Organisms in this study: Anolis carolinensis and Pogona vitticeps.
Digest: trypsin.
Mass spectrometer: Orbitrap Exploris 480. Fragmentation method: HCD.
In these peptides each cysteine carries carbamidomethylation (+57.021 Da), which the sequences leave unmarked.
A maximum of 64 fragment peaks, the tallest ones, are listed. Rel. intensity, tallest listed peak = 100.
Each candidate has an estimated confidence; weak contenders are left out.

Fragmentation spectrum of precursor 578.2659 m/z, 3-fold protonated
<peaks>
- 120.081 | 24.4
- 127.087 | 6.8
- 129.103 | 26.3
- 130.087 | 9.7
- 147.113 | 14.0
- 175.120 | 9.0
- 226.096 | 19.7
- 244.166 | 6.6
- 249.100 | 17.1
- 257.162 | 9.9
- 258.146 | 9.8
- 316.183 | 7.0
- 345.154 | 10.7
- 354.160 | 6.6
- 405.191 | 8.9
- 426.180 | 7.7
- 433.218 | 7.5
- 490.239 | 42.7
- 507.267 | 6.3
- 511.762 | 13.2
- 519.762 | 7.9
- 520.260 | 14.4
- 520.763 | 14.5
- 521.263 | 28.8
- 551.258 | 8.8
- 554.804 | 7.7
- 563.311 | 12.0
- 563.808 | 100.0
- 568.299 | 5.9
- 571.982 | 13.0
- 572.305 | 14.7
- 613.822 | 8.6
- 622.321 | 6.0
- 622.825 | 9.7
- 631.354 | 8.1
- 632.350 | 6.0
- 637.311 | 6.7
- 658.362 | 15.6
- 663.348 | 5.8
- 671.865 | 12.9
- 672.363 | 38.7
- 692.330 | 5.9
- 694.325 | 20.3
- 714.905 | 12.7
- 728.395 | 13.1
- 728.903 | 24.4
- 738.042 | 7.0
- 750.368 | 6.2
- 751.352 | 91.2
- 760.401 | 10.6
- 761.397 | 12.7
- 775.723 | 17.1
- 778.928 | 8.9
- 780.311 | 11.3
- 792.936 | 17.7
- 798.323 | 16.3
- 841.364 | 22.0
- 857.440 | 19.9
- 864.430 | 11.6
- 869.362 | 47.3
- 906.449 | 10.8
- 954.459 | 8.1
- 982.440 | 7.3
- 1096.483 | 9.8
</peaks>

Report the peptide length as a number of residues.
Residue count: 18.

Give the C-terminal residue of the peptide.
Residue: arginine (R).

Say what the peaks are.
y(1) 175.120, y(5) 433.218, y(6) 490.239, y(7) 637.311, y(8) 694.325, y(9) 751.352, y(10) 864.430, y(12)²⁺ 511.762, b(5) 551.258, b(7) 798.323, b(8) 869.362, b(9) 982.440, b(11) 1096.483, b(7)-H2O 780.311, b(8)-H2O²⁺ 426.180, a(8) 841.364, imm. F 120.081

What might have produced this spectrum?
RGYSSCSAIGGFGGGGSR [99%]

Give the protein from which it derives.
Keratin, type II cytoskeletal cochleal-like (LOC110090297, A0A6J0VFV2, Pogona vitticeps), residues 15 to 32.

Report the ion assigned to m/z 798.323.
mz=798.323; ion=b(7); description=the first 7 residues (RGYSSCS), charge 1+

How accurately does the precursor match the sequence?
m/z (calc) = 578.2655; error = +0.7 ppm.